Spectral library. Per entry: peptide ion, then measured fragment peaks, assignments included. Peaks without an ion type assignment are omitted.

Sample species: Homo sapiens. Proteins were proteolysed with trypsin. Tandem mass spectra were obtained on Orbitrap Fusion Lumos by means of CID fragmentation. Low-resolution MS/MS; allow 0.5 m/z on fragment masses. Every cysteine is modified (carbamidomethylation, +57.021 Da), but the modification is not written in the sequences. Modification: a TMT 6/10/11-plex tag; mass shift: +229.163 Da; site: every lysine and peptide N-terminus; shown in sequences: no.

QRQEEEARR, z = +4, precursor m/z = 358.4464
515.5   100 b6^2
201.9   70 y3^2
451.0   24 b5^2
419.9   11 b8^3
386.5   11 b4^2 or y6-H2O^2
330.8   10 y5^2
175.4   9 y1
266.4   7 y4^2
459.6   5 y7^2
395.5   4 y6^2
314.4   2 y2-NH3
Est. probability: 0.98